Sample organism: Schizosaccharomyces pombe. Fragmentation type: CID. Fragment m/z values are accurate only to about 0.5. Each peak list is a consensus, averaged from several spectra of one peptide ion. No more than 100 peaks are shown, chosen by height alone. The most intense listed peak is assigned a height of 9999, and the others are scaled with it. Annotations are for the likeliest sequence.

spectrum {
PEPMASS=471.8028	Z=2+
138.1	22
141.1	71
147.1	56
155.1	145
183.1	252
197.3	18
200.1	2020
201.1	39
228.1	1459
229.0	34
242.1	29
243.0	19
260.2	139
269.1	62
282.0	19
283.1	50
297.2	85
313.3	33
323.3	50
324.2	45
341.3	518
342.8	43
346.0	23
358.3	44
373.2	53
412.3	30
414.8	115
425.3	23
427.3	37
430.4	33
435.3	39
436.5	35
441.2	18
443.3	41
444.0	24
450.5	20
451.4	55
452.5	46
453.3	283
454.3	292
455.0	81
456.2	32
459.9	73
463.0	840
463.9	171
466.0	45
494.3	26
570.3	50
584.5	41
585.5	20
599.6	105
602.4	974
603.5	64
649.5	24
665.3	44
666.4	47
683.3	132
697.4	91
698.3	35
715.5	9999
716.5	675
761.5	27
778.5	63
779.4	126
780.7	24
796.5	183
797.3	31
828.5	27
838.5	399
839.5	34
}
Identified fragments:
* 602.4 = y5
* 715.5 = y6
* 228.1 = b2
* 341.3 = b3
* 200.1 = a2
* 463.0 = p-H2O++
* 603.5 = y5 isotope
* 716.5 = y6 isotope
First choice: NILQTILK
Match confidence: likely, 80%
Also possible: LNIDKVLK - long shot, 15%